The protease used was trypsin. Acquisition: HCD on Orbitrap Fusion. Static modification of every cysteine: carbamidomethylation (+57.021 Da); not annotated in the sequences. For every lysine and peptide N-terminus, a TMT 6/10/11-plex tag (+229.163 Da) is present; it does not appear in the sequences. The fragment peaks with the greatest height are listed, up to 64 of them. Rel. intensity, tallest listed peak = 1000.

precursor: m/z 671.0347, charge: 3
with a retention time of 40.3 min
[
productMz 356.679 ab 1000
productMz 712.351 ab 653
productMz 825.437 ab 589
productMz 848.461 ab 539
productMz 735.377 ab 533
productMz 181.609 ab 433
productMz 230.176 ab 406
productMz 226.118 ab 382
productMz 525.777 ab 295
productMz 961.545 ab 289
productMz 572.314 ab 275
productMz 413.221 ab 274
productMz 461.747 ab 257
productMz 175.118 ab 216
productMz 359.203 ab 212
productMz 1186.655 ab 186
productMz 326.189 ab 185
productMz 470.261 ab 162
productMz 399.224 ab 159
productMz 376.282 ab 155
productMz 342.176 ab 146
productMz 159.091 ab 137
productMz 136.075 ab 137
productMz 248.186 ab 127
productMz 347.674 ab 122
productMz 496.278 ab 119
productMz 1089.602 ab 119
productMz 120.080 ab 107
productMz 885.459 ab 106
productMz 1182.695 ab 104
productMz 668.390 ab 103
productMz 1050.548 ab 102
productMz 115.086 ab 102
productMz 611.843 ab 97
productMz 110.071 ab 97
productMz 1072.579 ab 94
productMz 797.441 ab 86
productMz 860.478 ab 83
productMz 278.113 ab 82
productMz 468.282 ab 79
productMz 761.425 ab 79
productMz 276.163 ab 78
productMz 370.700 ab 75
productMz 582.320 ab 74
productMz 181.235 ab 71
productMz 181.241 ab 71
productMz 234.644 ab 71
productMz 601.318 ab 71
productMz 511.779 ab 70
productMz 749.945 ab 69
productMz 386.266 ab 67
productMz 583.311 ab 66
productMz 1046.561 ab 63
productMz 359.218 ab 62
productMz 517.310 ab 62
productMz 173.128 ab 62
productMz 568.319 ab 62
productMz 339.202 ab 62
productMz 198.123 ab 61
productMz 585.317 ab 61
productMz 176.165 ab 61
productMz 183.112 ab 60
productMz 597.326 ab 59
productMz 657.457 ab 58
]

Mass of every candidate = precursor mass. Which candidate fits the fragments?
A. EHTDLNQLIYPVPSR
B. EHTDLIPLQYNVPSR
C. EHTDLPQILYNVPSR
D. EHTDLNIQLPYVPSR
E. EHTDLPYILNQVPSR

C.

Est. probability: 0.99
Labelled peaks: immonium H = 110.07 | immonium Y = 136.08 | y1 = 175.12 | int. PQ-CO = 198.12 | int. PQ = 226.12 | int. YN = 278.11 | int. LPQ = 339.20 | y3-NH3 = 342.18 | b4-H2O(2+) = 347.67 | b4(2+) = 356.68 | y3 = 359.20 | b1 = 359.22 | b5(2+) = 413.22 | b6(2+) = 461.75 | a2 = 468.28 | b2 = 496.28 | b7(2+) = 525.78 | y5 = 572.31 | b8(2+) = 582.32 | y10-NH3(2+) = 585.32 | b3 = 597.33 | b4 = 712.35 | y6 = 735.38 | a5 = 797.44 | b5 = 825.44 | y7 = 848.46 | y8 = 961.55 | b7 = 1050.55 | y9-NH3 = 1072.58 | y9 = 1089.60 | y10 = 1186.66